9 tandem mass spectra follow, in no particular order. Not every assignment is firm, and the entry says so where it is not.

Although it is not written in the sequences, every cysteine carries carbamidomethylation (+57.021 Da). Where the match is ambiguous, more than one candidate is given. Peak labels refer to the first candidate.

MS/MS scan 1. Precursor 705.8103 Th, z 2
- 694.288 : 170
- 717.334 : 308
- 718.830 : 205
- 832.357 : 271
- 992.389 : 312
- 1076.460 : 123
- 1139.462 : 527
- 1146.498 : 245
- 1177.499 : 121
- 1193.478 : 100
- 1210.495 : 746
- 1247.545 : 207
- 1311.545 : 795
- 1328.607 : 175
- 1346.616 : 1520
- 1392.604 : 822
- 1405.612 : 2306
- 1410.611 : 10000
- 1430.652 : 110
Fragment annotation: none
Candidate: unidentified

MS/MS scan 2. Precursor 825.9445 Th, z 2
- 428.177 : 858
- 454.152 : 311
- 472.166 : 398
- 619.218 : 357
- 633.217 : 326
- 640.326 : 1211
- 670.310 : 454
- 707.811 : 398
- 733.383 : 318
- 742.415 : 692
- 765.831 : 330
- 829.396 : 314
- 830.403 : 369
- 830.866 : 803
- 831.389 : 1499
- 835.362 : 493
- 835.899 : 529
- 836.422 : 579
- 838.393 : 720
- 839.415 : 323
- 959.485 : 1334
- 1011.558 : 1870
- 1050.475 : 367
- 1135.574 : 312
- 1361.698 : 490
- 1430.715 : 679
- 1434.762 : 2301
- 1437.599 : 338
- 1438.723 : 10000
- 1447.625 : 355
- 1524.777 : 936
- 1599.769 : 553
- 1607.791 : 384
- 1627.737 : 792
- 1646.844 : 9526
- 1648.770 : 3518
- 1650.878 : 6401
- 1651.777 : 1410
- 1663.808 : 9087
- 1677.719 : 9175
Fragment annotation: none
Candidate: no reliable match

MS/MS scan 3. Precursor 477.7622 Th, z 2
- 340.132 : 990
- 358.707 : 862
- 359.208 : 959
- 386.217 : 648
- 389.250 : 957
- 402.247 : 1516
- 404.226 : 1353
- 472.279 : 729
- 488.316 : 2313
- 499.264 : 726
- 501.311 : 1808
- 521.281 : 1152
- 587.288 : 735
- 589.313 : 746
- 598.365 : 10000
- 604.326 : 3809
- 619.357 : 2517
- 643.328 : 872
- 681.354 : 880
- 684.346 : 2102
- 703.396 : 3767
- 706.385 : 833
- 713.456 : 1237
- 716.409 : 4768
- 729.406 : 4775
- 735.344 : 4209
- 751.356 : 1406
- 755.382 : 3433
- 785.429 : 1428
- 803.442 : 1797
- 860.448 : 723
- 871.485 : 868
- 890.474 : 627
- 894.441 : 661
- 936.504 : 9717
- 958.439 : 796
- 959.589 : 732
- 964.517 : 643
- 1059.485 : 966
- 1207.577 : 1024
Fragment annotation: b3-NH3 (340.132), y3 (402.247), y4 (501.311), y5 (598.365), y6 (729.406)
Candidate: QPMPVNIR - 85%; else something unlisted - 15%
PTMs: none; Bond coverage: 4 of 7; Protein: Chromatin target of PRMT1 protein (Chtop, Q9CY57)

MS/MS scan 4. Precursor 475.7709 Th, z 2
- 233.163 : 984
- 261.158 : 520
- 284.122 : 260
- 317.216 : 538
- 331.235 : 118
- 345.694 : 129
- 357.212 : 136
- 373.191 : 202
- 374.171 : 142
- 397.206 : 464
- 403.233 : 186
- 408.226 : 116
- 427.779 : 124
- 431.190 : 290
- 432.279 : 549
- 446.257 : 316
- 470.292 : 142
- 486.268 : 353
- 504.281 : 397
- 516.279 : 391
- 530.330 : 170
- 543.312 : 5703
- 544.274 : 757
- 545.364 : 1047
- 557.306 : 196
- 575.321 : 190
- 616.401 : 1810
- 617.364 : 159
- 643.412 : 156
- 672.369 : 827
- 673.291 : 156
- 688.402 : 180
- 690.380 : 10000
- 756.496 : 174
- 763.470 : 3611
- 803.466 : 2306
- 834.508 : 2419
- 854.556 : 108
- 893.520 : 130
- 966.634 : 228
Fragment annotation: a2 (233.163), b2 (261.158), int PEG (284.122), y3 (317.216), y6²⁺ (345.694), int FPE (374.171), int PEGI (397.206), b3 (408.226), int FPEG (431.190), y4 (446.257), y5 (543.312), y6-H2O (672.369), y6 (690.380), y7 (803.466)
Candidate: FLFPEGIK - 90%
PTMs: none; Bond coverage: 5 of 7

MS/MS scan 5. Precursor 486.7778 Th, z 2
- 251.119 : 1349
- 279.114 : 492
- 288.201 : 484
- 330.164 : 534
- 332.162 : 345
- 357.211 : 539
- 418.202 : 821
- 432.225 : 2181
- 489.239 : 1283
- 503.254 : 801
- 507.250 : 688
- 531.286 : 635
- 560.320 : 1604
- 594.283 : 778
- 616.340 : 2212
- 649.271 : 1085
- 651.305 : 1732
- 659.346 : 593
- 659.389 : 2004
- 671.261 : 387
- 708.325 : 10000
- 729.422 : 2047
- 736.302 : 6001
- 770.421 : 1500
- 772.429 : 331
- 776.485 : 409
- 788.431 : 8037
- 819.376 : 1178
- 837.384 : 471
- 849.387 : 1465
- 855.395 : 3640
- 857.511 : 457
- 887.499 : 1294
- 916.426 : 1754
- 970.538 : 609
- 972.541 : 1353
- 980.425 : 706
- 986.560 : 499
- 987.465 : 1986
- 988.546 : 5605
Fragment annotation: b3 (357.211), y4 (503.254), y5 (616.340), y6 (729.422), y7 (857.511), precursor (972.541)
Candidate: DKIIVNDR - 80%; else something unlisted - 20%

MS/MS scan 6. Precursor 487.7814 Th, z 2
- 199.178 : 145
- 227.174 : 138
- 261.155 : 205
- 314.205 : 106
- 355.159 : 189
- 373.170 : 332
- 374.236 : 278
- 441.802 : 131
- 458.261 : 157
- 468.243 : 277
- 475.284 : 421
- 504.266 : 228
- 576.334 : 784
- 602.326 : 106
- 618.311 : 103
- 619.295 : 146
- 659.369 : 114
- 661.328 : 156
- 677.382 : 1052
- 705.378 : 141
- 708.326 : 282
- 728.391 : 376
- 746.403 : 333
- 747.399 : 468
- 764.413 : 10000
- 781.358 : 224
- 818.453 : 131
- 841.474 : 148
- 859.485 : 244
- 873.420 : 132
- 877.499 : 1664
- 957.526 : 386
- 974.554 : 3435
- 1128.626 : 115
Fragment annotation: none
Candidate: no reliable match

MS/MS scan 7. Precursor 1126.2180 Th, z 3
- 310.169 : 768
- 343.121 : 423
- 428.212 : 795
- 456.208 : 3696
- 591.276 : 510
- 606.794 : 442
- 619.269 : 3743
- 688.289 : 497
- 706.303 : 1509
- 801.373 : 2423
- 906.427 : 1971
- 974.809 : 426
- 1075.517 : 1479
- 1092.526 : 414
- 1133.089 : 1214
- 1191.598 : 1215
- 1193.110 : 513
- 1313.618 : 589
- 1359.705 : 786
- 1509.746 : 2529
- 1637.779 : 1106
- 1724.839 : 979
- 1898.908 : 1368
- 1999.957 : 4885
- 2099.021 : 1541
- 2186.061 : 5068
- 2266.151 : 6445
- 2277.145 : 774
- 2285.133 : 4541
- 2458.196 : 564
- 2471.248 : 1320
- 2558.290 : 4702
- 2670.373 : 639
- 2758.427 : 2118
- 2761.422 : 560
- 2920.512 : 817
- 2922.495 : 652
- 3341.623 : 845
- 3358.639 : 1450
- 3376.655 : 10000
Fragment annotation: b4 (343.121), a5 (428.212), b5 (456.208), a6 (591.276), y11²⁺ (606.794), b6 (619.269), b7-H2O (688.289), b7 (706.303), b8-H2O (801.373), b9 (906.427), b11 (1092.526), b12 (1191.598), y12 (1313.618), b14-H2O (1359.705), y14 (1509.746), y15 (1637.779), y16 (1724.839), y18 (1898.908), y19 (1999.957), y20 (2099.021), y21 (2186.061), y22 (2285.133), y24 (2471.248), y25 (2558.290), precursor (3376.655)
Candidate: [Gln->pyro-Glu]-QSSGLYSLSSVVSVTSSSQPVTCNVAHPATNTK - 99%
PTMs: cyclisation to pyroglutamate on the N-terminus; Bond coverage: 16 of 32

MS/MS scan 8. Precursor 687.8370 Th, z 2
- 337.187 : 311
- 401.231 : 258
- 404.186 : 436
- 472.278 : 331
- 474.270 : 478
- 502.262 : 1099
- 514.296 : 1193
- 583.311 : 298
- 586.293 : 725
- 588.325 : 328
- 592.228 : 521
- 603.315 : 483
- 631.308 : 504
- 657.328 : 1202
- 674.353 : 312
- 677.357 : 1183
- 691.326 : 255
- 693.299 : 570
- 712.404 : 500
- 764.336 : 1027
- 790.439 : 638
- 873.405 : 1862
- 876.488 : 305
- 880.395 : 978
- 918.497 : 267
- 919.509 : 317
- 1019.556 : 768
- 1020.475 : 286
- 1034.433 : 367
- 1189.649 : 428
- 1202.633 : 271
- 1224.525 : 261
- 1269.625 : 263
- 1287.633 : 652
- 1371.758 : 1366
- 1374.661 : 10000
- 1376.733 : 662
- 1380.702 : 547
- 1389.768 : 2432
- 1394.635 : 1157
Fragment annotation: none
Candidate: unassigned

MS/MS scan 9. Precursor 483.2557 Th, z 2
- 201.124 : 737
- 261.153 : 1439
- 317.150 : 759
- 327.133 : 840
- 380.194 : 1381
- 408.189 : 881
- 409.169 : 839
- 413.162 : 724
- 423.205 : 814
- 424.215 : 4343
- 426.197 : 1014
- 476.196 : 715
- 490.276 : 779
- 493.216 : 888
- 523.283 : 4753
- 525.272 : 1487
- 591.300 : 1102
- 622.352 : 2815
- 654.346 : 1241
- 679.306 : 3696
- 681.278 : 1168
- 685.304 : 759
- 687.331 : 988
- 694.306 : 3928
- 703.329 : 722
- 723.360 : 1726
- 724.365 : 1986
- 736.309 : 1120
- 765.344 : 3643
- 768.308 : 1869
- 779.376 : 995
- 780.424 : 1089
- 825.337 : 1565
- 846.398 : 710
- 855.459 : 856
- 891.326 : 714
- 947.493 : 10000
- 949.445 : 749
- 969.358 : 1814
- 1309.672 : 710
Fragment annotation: y3 (261.153), y4 (424.215), b5-NH3 (426.197), y5 (523.283), y6 (622.352), y8 (780.424)
Candidate: QGGTVVYGGK - 95%
PTMs: none; Bond coverage: 5 of 9; Protein: Alpha-aminoadipic semialdehyde dehydrogenase (Aldh7a1, Q9DBF1)

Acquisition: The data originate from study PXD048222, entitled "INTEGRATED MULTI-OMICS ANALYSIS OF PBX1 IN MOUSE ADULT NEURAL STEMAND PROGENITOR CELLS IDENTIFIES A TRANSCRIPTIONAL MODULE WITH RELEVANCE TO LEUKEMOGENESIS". The sample material stems from Mus musculus. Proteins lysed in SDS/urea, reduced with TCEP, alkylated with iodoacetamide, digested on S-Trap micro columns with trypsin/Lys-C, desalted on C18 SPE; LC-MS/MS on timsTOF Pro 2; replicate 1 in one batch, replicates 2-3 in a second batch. The protein sample was treated with trypsin for digestion. Analysis was carried out on timsTOF Pro 2. Fragment m/z values are singly charged equivalents where a charge could be assigned, and as recorded otherwise.